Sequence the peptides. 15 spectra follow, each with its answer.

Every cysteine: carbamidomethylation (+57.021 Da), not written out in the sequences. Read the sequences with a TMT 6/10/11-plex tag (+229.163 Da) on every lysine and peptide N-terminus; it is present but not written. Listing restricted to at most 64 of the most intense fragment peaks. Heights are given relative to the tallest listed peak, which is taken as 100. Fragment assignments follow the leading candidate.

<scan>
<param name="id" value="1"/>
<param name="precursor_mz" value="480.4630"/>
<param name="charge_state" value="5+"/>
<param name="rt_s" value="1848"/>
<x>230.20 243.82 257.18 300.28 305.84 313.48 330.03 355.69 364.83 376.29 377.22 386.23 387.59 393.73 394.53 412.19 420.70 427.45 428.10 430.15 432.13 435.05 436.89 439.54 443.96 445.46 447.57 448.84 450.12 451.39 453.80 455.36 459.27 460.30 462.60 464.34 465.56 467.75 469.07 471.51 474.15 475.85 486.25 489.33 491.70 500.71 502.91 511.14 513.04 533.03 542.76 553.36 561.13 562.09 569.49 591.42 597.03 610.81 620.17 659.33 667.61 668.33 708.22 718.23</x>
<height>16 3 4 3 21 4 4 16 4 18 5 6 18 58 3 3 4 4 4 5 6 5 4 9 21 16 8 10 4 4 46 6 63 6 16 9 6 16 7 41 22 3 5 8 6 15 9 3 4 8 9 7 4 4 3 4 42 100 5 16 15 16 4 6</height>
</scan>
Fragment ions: 610.81 -> y3 | 500.71 -> b2 | 387.59 -> b5^2+ | 502.91 -> b7^2+
Proposed peptides:
#1 RNSADCATDNPKPHK, probability 0.99
Mass error: -0.2 ppm
Bond coverage: 4 of 14

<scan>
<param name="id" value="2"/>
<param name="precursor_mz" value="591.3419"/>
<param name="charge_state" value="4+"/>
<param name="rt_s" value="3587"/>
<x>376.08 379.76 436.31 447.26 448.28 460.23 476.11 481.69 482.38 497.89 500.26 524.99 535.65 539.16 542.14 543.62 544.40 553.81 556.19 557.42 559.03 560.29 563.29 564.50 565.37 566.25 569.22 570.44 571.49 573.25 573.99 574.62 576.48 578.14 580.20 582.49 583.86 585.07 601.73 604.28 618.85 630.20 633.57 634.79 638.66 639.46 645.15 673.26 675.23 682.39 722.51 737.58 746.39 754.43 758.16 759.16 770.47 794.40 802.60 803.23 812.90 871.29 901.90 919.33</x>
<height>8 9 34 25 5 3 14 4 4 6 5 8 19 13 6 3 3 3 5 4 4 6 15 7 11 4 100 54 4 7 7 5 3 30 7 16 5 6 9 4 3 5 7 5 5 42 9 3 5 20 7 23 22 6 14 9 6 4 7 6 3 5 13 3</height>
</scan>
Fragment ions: 447.26 -> y2 | 560.29 -> y3 | 675.23 -> y4 | 919.33 -> y6 | 682.39 -> y8^2+ | 746.39 -> y9^2+ | 535.65 -> y10^3+ | 645.15 -> b4 | 758.16 -> b5 | 379.76 -> b5^2+ | 871.29 -> b6 | 436.31 -> b6^2+ | 901.90 -> b12^2+ | 448.28 -> y2 M+1
Proposed peptides:
#1 VSNDIIQSKEDDIKA, probability 0.99
Mass error: +1.1 ppm
Bond coverage: 8 of 14

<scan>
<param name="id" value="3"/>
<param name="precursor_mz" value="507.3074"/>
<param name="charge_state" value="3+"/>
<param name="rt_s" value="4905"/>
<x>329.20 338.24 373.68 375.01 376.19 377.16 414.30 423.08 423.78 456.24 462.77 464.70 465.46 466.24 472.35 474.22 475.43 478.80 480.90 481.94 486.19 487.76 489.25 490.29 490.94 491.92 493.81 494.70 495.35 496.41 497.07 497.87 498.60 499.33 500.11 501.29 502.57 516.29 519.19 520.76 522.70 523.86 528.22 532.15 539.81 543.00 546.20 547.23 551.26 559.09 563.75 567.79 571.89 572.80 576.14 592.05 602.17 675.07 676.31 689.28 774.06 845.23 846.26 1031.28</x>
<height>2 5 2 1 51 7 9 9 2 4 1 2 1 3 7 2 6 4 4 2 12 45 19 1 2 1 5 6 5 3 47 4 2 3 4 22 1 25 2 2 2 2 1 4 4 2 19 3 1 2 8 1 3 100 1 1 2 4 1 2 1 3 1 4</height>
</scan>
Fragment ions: 376.19 -> y1 | 546.20 -> y3 | 338.24 -> y4^2+ | 373.68 -> y5^2+ | 456.24 -> b2 | 423.08 -> b7^2+ | 487.76 -> b8^2+ | 516.29 -> b9^2+ | 572.80 -> b10^2+ | 472.35 -> y2-NH3 | 414.30 -> b7-H2O^2+ | 489.25 -> y2 or y8^2+ | 501.29 -> precursor-H2O^3+ | 377.16 -> y1 M+1 | 547.23 -> y3 M+1
Proposed peptides:
#1 LLSSGSAEGLK, probability 0.99
Mass error: -1.3 ppm
Bond coverage: 6 of 10

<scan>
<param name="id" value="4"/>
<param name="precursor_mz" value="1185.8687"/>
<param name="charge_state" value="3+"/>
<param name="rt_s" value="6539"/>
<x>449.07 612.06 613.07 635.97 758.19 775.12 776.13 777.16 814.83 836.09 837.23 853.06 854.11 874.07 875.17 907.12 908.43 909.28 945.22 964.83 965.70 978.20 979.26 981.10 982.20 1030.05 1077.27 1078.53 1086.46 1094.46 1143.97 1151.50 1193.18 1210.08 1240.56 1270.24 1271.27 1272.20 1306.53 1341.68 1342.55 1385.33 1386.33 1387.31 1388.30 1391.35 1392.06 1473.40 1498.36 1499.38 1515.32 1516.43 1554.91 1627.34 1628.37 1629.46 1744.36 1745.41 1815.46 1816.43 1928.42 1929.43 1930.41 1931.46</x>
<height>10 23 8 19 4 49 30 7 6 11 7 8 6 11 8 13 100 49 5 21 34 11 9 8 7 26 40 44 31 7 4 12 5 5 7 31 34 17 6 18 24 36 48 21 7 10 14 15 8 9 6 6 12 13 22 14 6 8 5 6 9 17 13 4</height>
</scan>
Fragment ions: 449.07 -> y3 | 612.06 -> y4 | 775.12 -> y5 | 874.07 -> y6 | 945.22 -> y7 | 1270.24 -> y10 | 1385.33 -> y11 | 836.09 -> b5 | 907.12 -> b6 | 978.20 -> b7 | 1077.27 -> b8 | 1515.32 -> b11 | 1815.46 -> b14 | 908.43 -> b14^2+ | 964.83 -> b15^2+ | 1086.46 -> b17^2+ | 1341.68 -> b22^2+ | 1391.35 -> b23^2+ | 613.07 -> y4 M+1 | 776.13 -> y5 M+1 | 837.23 -> b5 M+1 | 979.26 -> b7 M+1 | 1516.43 -> b11 M+1 | 1816.43 -> b14 M+1
Proposed peptides:
#1 EENYAAAVDCYTQAIELDPNNAVYYCNR, probability 0.99
Mass error: -2.2 ppm
Bond coverage: 14 of 27

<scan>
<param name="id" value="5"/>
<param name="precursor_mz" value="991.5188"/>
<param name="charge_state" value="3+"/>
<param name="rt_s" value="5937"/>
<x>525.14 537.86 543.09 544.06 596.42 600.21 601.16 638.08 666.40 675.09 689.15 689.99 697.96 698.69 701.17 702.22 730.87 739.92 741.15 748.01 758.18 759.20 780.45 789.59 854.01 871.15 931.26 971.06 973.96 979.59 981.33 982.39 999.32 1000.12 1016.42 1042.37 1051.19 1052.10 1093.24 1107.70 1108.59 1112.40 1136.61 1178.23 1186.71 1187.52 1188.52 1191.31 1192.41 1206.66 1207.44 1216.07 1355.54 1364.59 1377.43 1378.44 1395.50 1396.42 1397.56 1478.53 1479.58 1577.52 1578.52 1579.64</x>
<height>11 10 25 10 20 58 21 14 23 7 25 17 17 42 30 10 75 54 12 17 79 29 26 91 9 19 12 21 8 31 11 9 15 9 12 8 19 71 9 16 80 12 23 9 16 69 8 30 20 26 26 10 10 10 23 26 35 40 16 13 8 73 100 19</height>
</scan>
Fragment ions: 543.09 -> y5 | 600.21 -> y6 | 701.17 -> y7 | 758.18 -> y8 | 871.15 -> y9 | 999.32 -> y11 | 1112.40 -> y12 | 1395.50 -> y15 | 698.69 -> y15^2+ | 748.01 -> y16^2+ | 1093.24 -> y23^2+ | 1207.44 -> y25^2+ | 1191.31 -> b9 | 675.09 -> b11^2+ | 1478.53 -> b12 | 1577.52 -> b13 | 931.26 -> b16^2+ | 1136.61 -> b21^2+ | 1187.52 -> b22^2+ | 525.14 -> y5-H2O | 981.33 -> y11-H2O | 1042.37 -> b19-H2O^2+ | 1206.66 -> b23-H2O^2+ | 544.06 -> y5 M+1 | 601.16 -> y6 M+1 | 702.22 -> y7 M+1 | 759.20 -> y8 M+1 | 982.39 -> y11-H2O M+1 | 1192.41 -> b9 M+1 | 1479.58 -> b12 M+1
Proposed peptides:
#1 SIELDGTFVGTEVPGELGALGTGPAEAR, probability 0.90
Mass error: +0.1 ppm
Bond coverage: 13 of 27

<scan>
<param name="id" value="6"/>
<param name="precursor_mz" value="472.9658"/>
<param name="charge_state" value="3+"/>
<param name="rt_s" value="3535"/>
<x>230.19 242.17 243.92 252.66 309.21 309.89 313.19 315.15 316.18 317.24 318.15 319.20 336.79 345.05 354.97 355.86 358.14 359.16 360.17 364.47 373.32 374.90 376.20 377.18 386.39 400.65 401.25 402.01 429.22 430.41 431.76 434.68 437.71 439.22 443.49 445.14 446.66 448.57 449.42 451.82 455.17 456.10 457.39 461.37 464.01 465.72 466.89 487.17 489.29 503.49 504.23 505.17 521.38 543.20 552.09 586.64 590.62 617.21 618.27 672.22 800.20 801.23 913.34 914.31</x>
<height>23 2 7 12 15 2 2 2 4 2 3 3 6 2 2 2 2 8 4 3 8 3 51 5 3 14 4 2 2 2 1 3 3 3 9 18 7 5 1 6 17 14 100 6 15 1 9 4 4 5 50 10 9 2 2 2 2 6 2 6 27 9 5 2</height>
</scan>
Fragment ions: 376.20 -> y1 | 504.23 -> y2 | 252.66 -> y2^2+ | 617.21 -> y3 | 800.20 -> b6 | 400.65 -> b6^2+ | 913.34 -> b7 | 457.39 -> b7^2+ | 521.38 -> b8^2+ | 359.16 -> y1-NH3 | 487.17 -> y2-NH3 | 466.89 -> precursor-H2O^3+ | 377.18 -> y1 M+1 | 505.17 -> y2 M+1 | 618.27 -> y3 M+1
Proposed peptides:
#1 SGELLALQK, probability 0.95
Mass error: +0.1 ppm
Bond coverage: 3 of 8

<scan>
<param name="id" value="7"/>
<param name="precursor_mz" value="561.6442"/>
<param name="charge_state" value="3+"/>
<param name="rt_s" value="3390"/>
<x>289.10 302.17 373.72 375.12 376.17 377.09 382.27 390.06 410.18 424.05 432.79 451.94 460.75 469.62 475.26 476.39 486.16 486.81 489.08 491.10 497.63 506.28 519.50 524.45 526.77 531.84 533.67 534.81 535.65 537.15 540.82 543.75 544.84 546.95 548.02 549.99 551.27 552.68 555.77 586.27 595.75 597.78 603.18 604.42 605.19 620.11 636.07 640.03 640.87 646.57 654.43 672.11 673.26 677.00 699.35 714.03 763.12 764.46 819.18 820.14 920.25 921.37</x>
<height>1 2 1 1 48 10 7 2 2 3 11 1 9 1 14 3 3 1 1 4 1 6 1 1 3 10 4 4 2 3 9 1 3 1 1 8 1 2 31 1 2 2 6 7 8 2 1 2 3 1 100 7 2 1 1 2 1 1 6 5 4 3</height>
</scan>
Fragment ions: 376.17 -> y1 | 475.26 -> y2 | 603.18 -> y3 | 432.79 -> y5^2+ | 506.28 -> y6^2+ | 672.11 -> b4 | 819.18 -> b5 | 920.25 -> b6 | 460.75 -> b6^2+ | 540.82 -> b7^2+ | 654.43 -> b9^2+ | 531.84 -> b7-H2O^2+ | 377.09 -> y1 M+1 | 476.39 -> y2 M+1 | 673.26 -> b4 M+1 | 921.37 -> b6 M+1
Proposed peptides:
#1 EDVVFTCQVK, probability 0.99
Mass error: -0.4 ppm
Bond coverage: 6 of 9

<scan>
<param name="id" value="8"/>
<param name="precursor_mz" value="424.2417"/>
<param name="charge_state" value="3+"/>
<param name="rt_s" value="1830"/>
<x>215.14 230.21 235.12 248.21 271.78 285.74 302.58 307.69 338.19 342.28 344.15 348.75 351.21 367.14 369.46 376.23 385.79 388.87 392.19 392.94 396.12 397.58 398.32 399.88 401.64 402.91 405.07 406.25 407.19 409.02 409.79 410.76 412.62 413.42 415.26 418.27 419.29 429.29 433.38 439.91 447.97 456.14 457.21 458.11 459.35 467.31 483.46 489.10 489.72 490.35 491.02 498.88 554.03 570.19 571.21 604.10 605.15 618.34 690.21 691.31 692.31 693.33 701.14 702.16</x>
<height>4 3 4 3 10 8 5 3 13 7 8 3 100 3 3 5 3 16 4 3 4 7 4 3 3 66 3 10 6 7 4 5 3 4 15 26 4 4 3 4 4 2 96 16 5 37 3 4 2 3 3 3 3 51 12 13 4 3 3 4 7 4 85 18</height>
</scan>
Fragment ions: 338.19 -> y2 | 604.10 -> y4 | 701.14 -> y5 | 351.21 -> y5^2+ | 344.15 -> b1 | 457.21 -> b2 | 570.19 -> b3 | 285.74 -> b3^2+ | 402.91 -> b5^2+ | 467.31 -> b6^2+ or y3 | 418.27 -> precursor-H2O^3+ | 458.11 -> b2 M+1 | 571.21 -> b3 M+1 | 605.15 -> y4 M+1 | 702.16 -> y5 M+1
Proposed peptides:
#1 NIIPHEYR, probability 0.99
Mass error: +0.0 ppm
Bond coverage: 6 of 7

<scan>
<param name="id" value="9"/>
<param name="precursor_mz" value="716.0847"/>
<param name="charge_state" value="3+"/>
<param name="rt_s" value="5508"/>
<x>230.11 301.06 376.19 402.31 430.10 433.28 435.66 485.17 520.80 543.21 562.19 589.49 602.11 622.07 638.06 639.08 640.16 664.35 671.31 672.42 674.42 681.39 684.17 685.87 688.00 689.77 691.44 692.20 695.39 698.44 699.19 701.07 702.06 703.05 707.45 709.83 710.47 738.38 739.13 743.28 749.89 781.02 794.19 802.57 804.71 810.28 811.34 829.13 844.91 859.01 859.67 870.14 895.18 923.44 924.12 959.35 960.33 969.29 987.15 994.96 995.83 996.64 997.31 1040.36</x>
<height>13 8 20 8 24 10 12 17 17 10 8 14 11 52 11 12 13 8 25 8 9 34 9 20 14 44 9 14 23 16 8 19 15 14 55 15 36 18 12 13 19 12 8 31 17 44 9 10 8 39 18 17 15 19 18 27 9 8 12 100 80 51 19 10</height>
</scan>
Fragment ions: 376.19 -> y1 | 959.35 -> y6 | 589.49 -> y8^2+ | 639.08 -> y9^2+ | 738.38 -> y11^2+ | 802.57 -> y12^2+ | 859.01 -> y13^2+ | 923.44 -> y14^2+ | 301.06 -> b1 | 430.10 -> b2 | 543.21 -> b3 | 671.31 -> b4 | 969.29 -> b7 | 485.17 -> b7^2+ | 1040.36 -> b8 | 520.80 -> b8^2+ | 743.28 -> b12^2+ | 794.19 -> y12-NH3^2+ | 672.42 -> b4 M+1 | 960.33 -> y6 M+1
Proposed peptides:
#1 AELQAQVAFLQGERK, probability 0.99
Mass error: +0.5 ppm
Bond coverage: 10 of 14

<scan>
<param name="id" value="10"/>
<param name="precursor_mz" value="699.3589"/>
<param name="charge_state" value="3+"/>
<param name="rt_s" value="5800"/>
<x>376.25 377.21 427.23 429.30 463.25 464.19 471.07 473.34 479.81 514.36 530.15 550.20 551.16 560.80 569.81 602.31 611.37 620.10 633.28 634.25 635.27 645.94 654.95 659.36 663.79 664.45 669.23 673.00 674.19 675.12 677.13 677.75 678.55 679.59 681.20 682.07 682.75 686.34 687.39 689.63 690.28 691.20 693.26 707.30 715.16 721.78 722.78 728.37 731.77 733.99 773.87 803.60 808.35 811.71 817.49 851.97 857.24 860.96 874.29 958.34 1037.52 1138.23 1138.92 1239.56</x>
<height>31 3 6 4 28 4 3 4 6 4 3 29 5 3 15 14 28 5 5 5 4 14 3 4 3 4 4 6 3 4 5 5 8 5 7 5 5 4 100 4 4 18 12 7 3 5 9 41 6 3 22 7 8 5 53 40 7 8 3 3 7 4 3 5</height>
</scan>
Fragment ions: 376.25 -> y1 | 463.25 -> y2 | 550.20 -> y3 | 958.34 -> y6 | 669.23 -> y9^2+ | 1037.52 -> b7 | 569.81 -> b8^2+ | 1239.56 -> b9 | 773.87 -> b11^2+ | 817.49 -> b12^2+ | 860.96 -> b13^2+ | 611.37 -> b9-H2O^2+ | 691.20 -> b10-H2O^2+ | 851.97 -> b13-H2O^2+ | 602.31 -> a4 | 693.26 -> precursor-H2O^3+ | 377.21 -> y1 M+1 | 464.19 -> y2 M+1 | 551.16 -> y3 M+1
Proposed peptides:
#1 VLSTEDYTTCFSSK, probability 0.99
Mass error: -0.0 ppm
Bond coverage: 7 of 13

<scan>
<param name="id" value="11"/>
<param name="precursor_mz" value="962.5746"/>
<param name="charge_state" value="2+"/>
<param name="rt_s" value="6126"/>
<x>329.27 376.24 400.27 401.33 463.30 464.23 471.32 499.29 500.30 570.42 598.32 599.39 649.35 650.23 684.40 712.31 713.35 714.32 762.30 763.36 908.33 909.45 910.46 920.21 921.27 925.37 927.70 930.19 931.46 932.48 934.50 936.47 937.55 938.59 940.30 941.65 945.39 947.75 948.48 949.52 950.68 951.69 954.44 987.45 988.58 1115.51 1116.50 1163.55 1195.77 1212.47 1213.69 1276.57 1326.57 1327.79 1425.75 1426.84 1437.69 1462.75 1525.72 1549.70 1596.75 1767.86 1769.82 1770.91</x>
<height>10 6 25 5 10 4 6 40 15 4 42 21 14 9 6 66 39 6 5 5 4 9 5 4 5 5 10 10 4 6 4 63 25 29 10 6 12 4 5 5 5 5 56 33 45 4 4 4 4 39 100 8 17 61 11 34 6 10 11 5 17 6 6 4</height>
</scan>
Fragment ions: 376.24 -> y1 | 463.30 -> y2 | 649.35 -> y3 | 762.30 -> y4 | 987.45 -> y6 | 1115.51 -> y7 | 1212.47 -> y8 | 1326.57 -> y9 | 1425.75 -> y10 | 329.27 -> b1 | 400.27 -> b2 | 499.29 -> b3 | 598.32 -> b4 | 712.31 -> b5 | 471.32 -> a3 | 570.42 -> a4 | 684.40 -> a5 | 909.45 -> a7 | 954.44 -> precursor-NH3^2+ | 401.33 -> b2 M+1 | 464.23 -> y2 M+1 | 500.30 -> b3 M+1 | 599.39 -> b4 M+1 | 713.35 -> b5 M+1
Proposed peptides:
#1 VAVVNPQPQLWSK, probability 0.99
Mass error: -0.1 ppm
Bond coverage: 11 of 12

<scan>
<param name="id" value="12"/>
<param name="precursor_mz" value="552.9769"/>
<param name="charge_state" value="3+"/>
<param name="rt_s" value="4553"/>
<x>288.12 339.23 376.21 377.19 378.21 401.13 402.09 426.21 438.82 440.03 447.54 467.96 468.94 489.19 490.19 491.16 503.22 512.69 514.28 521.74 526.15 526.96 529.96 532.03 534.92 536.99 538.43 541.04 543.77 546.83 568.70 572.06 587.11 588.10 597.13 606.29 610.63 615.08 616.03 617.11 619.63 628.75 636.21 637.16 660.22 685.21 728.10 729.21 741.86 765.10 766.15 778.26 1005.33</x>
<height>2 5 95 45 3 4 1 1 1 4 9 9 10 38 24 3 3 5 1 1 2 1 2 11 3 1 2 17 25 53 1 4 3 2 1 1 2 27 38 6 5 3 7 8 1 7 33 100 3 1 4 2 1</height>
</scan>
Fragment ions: 288.12 -> y2 | 401.13 -> y3 | 468.94 -> y8^2+ | 628.75 -> b9^2+ | 741.86 -> b11^2+ | 546.83 -> precursor-H2O^3+ | 402.09 -> y3 M+1
Proposed peptides:
#1 FQTDGTYTLIIR, probability 0.99
Mass error: +0.2 ppm
Bond coverage: 4 of 11

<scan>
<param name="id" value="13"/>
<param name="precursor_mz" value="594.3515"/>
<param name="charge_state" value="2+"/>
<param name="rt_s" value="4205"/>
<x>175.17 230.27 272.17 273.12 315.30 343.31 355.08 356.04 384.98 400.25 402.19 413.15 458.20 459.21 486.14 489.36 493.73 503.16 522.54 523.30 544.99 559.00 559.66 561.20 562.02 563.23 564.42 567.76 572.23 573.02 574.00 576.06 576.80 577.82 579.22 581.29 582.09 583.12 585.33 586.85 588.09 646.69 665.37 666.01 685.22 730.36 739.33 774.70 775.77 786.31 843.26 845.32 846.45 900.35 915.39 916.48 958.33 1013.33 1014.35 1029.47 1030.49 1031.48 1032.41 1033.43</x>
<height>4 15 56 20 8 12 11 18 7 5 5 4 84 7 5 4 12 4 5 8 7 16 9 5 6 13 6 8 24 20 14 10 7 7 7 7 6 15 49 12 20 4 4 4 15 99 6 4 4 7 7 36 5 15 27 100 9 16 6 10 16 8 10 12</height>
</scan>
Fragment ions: 402.19 -> y4 | 503.16 -> y5 | 730.36 -> y8 | 845.32 -> y9 | 458.20 -> b2 | 572.23 -> b4 | 685.22 -> b5 | 786.31 -> b6 | 843.26 -> b7 | 900.35 -> b8 | 1013.33 -> b9 | 486.14 -> y5-NH3 | 315.30 -> a1 | 585.33 -> precursor-H2O^2+ | 459.21 -> b2 M+1 | 846.45 -> y9 M+1 | 1014.35 -> b9 M+1
Proposed peptides:
#1 IDGGITGGLR, probability 0.99
Mass error: +1.0 ppm
Bond coverage: 8 of 9

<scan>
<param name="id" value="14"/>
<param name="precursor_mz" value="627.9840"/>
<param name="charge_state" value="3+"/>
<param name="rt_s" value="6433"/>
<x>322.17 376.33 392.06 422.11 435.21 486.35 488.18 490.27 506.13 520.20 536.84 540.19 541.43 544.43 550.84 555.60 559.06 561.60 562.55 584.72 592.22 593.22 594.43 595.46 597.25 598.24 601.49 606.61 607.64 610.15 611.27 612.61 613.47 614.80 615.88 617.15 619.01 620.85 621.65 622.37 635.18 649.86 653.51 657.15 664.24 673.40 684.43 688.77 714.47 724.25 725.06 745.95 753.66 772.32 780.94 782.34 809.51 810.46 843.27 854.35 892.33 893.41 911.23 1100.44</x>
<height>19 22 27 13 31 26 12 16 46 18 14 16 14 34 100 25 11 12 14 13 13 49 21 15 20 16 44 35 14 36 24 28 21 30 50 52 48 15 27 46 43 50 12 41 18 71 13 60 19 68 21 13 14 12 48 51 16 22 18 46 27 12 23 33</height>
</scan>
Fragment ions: 322.17 -> y2 | 435.21 -> y3 | 506.13 -> y4 | 635.18 -> y5 | 782.34 -> y6 | 392.06 -> y6^2+ | 911.23 -> y7 | 520.20 -> y8^2+ | 584.72 -> y9^2+ | 657.15 -> b3 | 714.47 -> b4 | 843.27 -> b5 | 486.35 -> b6^2+ | 1100.44 -> b7 | 550.84 -> b7^2+ | 688.77 -> b9^2+ | 724.25 -> b10^2+ | 780.94 -> b11^2+ | 854.35 -> b12^2+ | 488.18 -> y4-H2O
Proposed peptides:
#1 WQIGEQEFEALM[+15.9949]R, probability 0.99
Mass error: +0.4 ppm
Bond coverage: 10 of 12

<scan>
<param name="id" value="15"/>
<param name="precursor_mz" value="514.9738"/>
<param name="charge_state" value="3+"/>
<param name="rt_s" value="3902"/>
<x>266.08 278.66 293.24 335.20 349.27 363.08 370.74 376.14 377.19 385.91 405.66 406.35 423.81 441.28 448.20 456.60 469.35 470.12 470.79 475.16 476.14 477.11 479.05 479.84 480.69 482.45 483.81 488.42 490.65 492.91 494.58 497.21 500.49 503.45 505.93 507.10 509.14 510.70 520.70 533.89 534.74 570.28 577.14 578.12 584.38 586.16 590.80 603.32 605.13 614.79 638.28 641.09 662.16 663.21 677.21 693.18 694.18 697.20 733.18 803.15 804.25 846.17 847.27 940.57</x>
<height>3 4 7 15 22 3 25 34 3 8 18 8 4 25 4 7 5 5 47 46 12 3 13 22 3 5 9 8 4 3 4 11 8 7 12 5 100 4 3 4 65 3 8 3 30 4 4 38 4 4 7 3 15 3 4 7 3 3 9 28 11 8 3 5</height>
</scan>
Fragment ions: 376.14 -> y1 | 475.16 -> y2 | 603.32 -> y3 | 370.74 -> y4^2+ | 483.81 -> y6^2+ | 577.14 -> b3 | 803.15 -> b5 | 470.79 -> b6^2+ | 534.74 -> b7^2+ | 584.38 -> b8^2+ | 509.14 -> precursor-H2O^3+ | 476.14 -> y2 M+1 | 578.12 -> b3 M+1 | 804.25 -> b5 M+1
Proposed peptides:
#1 FSLPEHQVK, probability 0.99
Mass error: +1.6 ppm
Bond coverage: 5 of 8

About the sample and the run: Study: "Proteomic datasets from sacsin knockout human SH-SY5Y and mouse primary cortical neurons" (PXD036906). In terms of species, the sample is from Mus musculus. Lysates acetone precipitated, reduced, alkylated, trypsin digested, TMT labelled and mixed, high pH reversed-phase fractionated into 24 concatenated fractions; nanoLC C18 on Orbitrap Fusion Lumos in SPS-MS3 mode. Protease for the digest: trypsin. Acquired with CID fragmentation. Expect fragment mass errors of up to 0.5 m/z.